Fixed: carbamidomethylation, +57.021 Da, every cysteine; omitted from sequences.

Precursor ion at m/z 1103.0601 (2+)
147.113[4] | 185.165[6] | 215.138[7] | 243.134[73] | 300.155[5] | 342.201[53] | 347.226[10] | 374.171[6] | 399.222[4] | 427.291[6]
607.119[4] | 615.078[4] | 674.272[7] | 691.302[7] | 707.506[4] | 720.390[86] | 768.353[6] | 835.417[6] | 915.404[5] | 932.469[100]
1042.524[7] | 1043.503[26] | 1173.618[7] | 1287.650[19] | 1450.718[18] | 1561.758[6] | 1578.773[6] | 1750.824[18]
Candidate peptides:
- LEVIGDQYNLQPDPFETVK | 0.99
Chemical formula: C100H153N23O33; Precursor error: +2.5 ppm; Explained intensity: 89%; Bond coverage: 12 of 18; Precursor neutral mass: 2204.106 Da; Residues the ladder does not order: L1-E2, G5-D6, L10-Q11, P14-E16, T17-V18
Fragment matches: 147.113 (y(1)) | 347.226 (y(3)) | 720.390 (y(6)) | 835.417 (y(7)) | 932.469 (y(8)) | 1173.618 (y(10)) | 1287.650 (y(11)) | 1450.718 (y(12)) | 1578.773 (y(13)) | 1750.824 (y(15)) | 243.134 (b(2)) | 342.201 (b(3)) | 1042.524 (y(9)-H2O) | 1043.503 (y(9)-NH3) | 1561.758 (y(13)-NH3) | 215.138 (a(2)) | 374.171 (int(PFE)) | 399.222 (int(EVIG))

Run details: Recorded for this sample: organism: microbial mat metagenome (Epsilon- and Gammaproteobacteria); material: filamentous microbial biofilm; setting: shallow-water marine gas vent, about 3 m depth; extract: total protein, Laemmli buffer and urea, in-gel trypsin digest; method: label-free nanoLC-MS/MS, C18, Q Exactive HF, data-dependent acquisition. Proteins were cut into peptides with trypsin.